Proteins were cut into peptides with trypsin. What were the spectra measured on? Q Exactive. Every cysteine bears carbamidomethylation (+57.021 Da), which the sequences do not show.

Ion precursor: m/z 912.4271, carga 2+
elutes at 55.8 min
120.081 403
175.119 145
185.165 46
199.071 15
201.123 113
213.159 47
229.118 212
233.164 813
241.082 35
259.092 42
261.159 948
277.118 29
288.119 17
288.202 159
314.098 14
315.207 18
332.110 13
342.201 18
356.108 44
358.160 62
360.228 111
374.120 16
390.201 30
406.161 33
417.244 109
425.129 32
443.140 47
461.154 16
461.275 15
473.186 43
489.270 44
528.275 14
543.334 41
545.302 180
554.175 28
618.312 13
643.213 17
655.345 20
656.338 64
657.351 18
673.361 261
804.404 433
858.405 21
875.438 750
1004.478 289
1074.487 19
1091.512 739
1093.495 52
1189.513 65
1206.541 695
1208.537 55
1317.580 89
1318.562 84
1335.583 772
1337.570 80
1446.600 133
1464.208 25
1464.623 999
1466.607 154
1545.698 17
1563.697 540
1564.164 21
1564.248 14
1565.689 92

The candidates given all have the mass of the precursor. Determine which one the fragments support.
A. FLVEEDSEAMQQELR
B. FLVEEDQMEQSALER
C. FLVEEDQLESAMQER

Answer: A

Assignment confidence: almost certain, 99%
Peak identities: 120.08 imm F, 175.12 y1, 185.17 int LV-CO, 201.12 int VE-CO, 213.16 int LV, 229.12 int VE, 233.16 a2, 241.08 int EE-H2O, 259.09 int EE, 261.16 b2, 288.12 int SEA, 288.20 y2, 314.10 int EDS-H2O, 332.11 int EDS, 342.20 int LVE, 356.11 int EED-H2O, 358.16 int VEE, 360.23 b3, 374.12 int EED, 417.24 y3, 461.28 a4, 473.19 int VEED, 489.27 b4, 528.28 y4-NH3, 545.30 y4, 618.31 b5, 655.35 y5-H2O, 656.34 y5-NH3, 673.36 y5, 804.40 y6, 858.41 y7-NH3, 875.44 y7, 1004.48 y8, 1074.49 y9-NH3, 1091.51 y9, 1189.51 y10-NH3, 1206.54 y10, 1317.58 y11-H2O, 1318.56 y11-NH3, 1335.58 y11, 1464.62 y12, 1563.70 y13